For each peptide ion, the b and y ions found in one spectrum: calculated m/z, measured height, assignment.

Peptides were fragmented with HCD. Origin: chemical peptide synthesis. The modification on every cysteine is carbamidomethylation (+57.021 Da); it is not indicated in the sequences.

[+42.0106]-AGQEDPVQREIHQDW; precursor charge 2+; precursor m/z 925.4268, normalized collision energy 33
585.242   100% y4 | 1265.612   95% b11 | 654.328   89% y10^2+ | 1152.528   89% b10 | 1307.649   80% y10 | 299.135   67% b3 |
205.097   61% y1 | 823.382   51% b14^2+ | 448.183   39% y3 | 701.839   39% b12^2+ | 1402.671   35% b12 | 428.178   32% b4 |
171.076   31% b2 | 983.469   27% y7 | 543.205   25% b5 | 320.124   23% y2 | 1111.528   22% y8 | 765.868   19% b13^2+ |
1422.676   16% y11 | 1023.485   14% b9 | 640.257   11% b6 | 512.246   9% b9^2+ | 711.842   9% y11^2+ | 1210.596   8% y9

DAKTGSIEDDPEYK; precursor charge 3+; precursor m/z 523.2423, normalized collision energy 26
536.271   100% y4 | 560.267   83% b6 | 766.325   77% y6 | 895.368   56% y7 | 673.352   43% b7 | 310.176   26% y2 |
651.298   22% y5 | 187.071   12% b2 | 268.639   12% y4^2+ | 691.328   11% y12^2+ | 147.113   9% y1 | 401.701   5% b8^2+ |
802.394   5% b8 | 315.166   4% b3 | 326.153   4% y5^2+ | 473.235   4% b5 | 504.730   3% y8^2+ | 1032.448   3% b10 |
383.666   2% y6^2+ | 416.214   2% b4 | 448.188   2% y7^2+ | 459.214   2% b9^2+ | 917.421   2% b9 | 337.179   1% b7^2+

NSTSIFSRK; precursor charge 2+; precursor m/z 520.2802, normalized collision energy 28
737.430   100% y6 | 838.478   92% y7 | 537.314   71% y4 | 202.082   42% b2 | 463.259   42% y8^2+ | 650.398   42% y5 |
419.743   33% y7^2+ | 147.113   25% y1 | 390.246   21% y3 | 925.510   12% y8 | 303.130   8% b3 | 369.219   8% y6^2+ |
390.162   4% b4 | 893.448   4% b8

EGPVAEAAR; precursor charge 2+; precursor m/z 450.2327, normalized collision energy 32
517.273   100% y5 | 446.236   35% y4 | 616.341   22% y6 | 317.193   18% y3 | 357.201   18% y7^2+ | 175.119   8% y1 |
713.394   7% y7 | 246.156   3% y2 | 187.071   2% b2 | 284.124   2% b3 | 770.416   2% y8

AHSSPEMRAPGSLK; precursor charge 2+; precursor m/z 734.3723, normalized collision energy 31
209.103   100% b2 | 1259.641   80% y12 | 1085.577   52% y10 | 1172.609   33% y11 | 296.135   28% b3 | 698.854   24% y13^2+ |
630.324   16% y12^2+ | 383.167   11% b4 | 501.303   11% y5 | 859.482   11% y8 | 661.320   10% b13^2+ | 147.113   9% y1 |
604.777   8% b12^2+ | 967.441   6% b9 | 1321.632   5% b13 | 260.197   4% y2 | 543.292   4% y10^2+ | 572.340   4% y6 |
896.404   4% b8 | 1208.548   4% b12 | 586.808   3% y11^2+ | 728.441   3% y7 | 609.263   2% b6 | 740.303   2% b7 |
988.524   2% y9 | 1121.516   2% b11

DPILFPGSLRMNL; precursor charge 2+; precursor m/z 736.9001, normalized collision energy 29
887.477   100% y8 | 326.171   49% b3 | 1034.545   44% y9 | 439.255   38% b4 | 586.324   21% b5 | 1147.629   21% y10 |
213.087   10% b2 | 444.242   9% y8^2+ | 517.776   5% y9^2+ | 790.424   4% y7 | 132.102   2% y1 | 733.403   2% y6 |
1260.713   2% y11 | 533.286   1% y4

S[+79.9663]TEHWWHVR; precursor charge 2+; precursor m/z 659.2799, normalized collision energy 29
460.736   100% y6^2+ | 597.326   90% y4 | 783.405   89% y5 | 411.246   44% y3 | 175.119   37% y1 | 920.464   33% y6 |
575.781   18% y8^2+ | 274.187   16% y2 | 525.257   13% y7^2+ | 535.155   7% b4 | 721.234   7% b5 | 392.206   5% y5^2+ |
1049.506   4% y7

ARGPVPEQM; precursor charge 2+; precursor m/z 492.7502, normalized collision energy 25
481.288   100% b5 | 504.212   37% y4 | 707.383   34% b7 | 835.442   19% b8 | 418.225   14% b8^2+ | 278.117   13% y2 |
150.058   11% y1 | 289.674   6% b6^2+ | 354.195   6% b7^2+ | 228.146   2% b2 | 578.341   2% b6 | 757.355   1% y7

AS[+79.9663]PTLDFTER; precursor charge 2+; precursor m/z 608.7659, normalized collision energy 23
489.748   100% y8^2+ | 667.305   36% y5 | 978.489   23% y8 | 780.389   20% y6 | 239.043   16% b2 | 552.278   16% y4 |
881.436   14% y7 | 405.209   7% y3 | 175.119   4% y1 | 304.162   3% y2 | 573.247   3% y9^2+ | 437.143   2% b4 |
665.254   2% b6 | 550.227   1% b5

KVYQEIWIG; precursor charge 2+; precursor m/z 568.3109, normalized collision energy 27
947.499   100% b7 | 761.419   63% b6 | 189.123   25% y2 | 474.253   16% b7^2+ | 648.335   9% b5 | 375.203   4% y3 |
391.234   2% b3 | 519.293   2% b4 | 228.171   1% b2 | 381.213   1% b6^2+

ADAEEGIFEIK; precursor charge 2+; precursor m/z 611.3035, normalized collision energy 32
835.456   100% y7 | 706.413   95% y6 | 187.071   89% b2 | 536.308   64% y4 | 258.108   51% b3 | 260.197   43% y2 |
964.499   43% y8 | 1035.536   40% y9 | 147.113   24% y1 | 389.239   22% y3 | 387.151   19% b4 | 649.392   12% y5 |
1150.563   8% y10 | 516.194   4% b5 | 573.215   4% b6 | 686.299   2% b7 | 482.753   1% y8^2+

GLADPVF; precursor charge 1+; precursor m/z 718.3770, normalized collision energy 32
362.207   100% y3 | 171.113   26% b2 | 553.298   24% b6 | 357.177   18% b4 | 454.230   18% b5 | 242.150   14% b3 |
265.155   12% y2 | 477.234   10% y4 | 166.086   3% y1

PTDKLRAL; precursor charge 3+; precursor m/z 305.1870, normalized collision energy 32
472.324   100% y4 | 359.240   73% y3 | 600.419   51% y5 | 715.446   21% y6 | 314.135   11% b3 | 132.102   10% y1 |
199.108   9% b2 | 358.227   8% y6^2+ | 300.713   7% y5^2+ | 203.139   5% y2 | 408.751   4% y7^2+

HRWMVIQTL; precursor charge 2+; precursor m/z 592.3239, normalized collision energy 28
476.253   100% b7^2+ | 823.440   89% b6 | 710.356   59% b5 | 951.498   58% b7 | 526.777   49% b8^2+ | 233.150   43% y2 |
412.223   34% b6^2+ | 355.681   17% b5^2+ | 611.287   16% b4 | 132.102   13% y1 | 361.208   13% y3 | 294.167   11% b2 |
1046.582   6% y8 | 1052.546   5% b8 | 474.292   3% y4